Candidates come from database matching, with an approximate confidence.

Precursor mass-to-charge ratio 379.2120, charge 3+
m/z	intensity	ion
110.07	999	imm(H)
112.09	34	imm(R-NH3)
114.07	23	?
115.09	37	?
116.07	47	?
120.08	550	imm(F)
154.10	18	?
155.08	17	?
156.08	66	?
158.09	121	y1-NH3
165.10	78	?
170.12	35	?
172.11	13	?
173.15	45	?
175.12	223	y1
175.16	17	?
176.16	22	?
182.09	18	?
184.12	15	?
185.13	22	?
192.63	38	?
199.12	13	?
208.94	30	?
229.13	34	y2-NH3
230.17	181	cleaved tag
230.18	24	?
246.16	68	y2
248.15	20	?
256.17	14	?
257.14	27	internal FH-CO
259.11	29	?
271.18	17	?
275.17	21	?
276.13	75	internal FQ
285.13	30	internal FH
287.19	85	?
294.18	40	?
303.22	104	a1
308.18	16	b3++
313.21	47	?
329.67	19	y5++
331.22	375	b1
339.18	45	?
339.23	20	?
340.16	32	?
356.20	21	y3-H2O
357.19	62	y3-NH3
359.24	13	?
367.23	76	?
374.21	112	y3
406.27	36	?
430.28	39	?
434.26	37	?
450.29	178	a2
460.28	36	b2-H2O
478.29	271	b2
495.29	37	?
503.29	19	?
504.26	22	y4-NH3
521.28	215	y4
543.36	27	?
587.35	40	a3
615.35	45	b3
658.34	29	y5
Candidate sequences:
1) (tmt)-TFHFQAR 0.99
Modifications: a TMT 6/10/11-plex tag on the N-terminus
Molecular formula: C50[13C]4H79N14[15N]O12
Monoisotopic mass: 1134.6137 Da
Precursor error: +0.4 ppm
Share of listed intensity explained: 76%
Backbone bonds with an ion: 6 of 6
Protein match: Oxysterol-binding protein-related protein 9 (OSBPL9, Q96SU4)
Position in protein: 76-82
Taxon: Homo sapiens
Precursor neutral mass: 1134.614 Da

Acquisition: Derived from Homo sapiens. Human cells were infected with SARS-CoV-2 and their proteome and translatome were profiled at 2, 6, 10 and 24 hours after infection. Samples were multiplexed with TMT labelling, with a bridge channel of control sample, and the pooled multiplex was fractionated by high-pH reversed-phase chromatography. Experimental condition: run type: fraction series; material: cells; fraction: 7. The proteins were cleaved with trypsin. The instrument was Q Exactive HF, and the fragmentation method was HCD.